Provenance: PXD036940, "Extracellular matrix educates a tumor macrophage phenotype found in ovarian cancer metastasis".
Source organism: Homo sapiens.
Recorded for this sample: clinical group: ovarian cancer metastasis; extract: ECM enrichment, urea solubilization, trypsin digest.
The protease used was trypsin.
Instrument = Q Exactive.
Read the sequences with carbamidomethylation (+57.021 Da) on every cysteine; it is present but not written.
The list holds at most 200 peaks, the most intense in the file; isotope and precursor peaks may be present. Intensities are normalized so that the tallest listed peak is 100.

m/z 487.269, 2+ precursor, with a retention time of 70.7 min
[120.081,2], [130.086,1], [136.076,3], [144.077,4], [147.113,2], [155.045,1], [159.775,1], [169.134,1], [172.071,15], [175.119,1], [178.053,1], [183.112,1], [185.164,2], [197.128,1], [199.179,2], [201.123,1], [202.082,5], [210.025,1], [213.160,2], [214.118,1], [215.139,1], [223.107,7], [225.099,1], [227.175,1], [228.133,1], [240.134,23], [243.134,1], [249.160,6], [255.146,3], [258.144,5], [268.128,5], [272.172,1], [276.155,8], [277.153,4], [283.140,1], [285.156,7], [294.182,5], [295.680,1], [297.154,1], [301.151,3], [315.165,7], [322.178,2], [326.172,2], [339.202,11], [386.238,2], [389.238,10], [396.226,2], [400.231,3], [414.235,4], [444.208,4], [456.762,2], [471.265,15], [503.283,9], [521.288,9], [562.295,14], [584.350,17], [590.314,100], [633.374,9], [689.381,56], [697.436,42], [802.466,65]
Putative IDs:
- [+43.0058]-QLVSNLEK (0.90)
Elemental formula: C41H72N12O15 | Calculated mass: 972.5240 Da | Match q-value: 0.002 | Protein: Myosin-11 (MYH11, P35749) | Species: Homo sapiens | Precursor neutral mass: 972.523 Da
Ion assignments: 130.086 y1-NH3; 144.077 a1; 147.113 y1; 172.071 b1; 185.164 internal LV-CO; 202.082 internal SN; 213.160 internal LV; 215.139 internal LE-CO; 228.133 internal NL; 243.134 internal LE; 258.144 y2-H2O; 268.128 b2-NH3; 276.155 y2; 283.140 internal VSN-H2O; 285.156 b2; 297.154 internal SNL-H2O; 301.151 internal VSN; 315.165 internal SNL; 389.238 y3; 414.235 internal LVSN; 444.208 internal SNLE; 503.283 y4; 590.314 y5; 689.381 y6; 802.466 y7